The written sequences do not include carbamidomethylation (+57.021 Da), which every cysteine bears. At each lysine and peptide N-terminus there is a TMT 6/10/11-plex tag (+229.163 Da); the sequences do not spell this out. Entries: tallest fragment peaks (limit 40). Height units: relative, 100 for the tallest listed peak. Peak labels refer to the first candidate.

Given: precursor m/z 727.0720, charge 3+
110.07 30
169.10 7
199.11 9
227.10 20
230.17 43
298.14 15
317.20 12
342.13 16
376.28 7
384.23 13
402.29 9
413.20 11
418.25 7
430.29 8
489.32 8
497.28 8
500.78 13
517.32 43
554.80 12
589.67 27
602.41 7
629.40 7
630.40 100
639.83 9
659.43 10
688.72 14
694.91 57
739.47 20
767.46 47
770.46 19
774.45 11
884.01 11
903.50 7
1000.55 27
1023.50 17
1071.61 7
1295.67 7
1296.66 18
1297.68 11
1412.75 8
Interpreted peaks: y4 = 413.20; y5 = 770.46; y11 = 1412.75; b1 = 317.20; b2 = 418.25; b3 = 517.32; b4 = 630.40; b5 = 767.46; b5^2 = 384.23; b7^2 = 497.28; b8^2 = 554.80; b10 = 1296.66; b12^2 = 884.01; y2-18 = 227.10; y3-18 = 298.14; y10-18 = 1297.68; b10-18^2 = 639.83; a3 = 489.32; a4 = 602.41; a5 = 739.47; internal PA = 169.10; internal PED = 342.13; internal STLK = 659.43; imm H = 110.07; whole tag = 230.17
Interpretation: STVLHPEDSTLKPAEP, 99%
Modifications: only the fixed ones
Source protein: Ammonium transporter Rh type C (RHCG, A0ABI7XR08)
Neutral mass: 2178.194 Da
Order not fixed by the main ion series: P6-E7, S9-T10, P13-P16

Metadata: The biological source of the sample is Felis catus. Peptides were generated by digestion with trypsin. Tandem mass spectra were obtained on Orbitrap Fusion Lumos.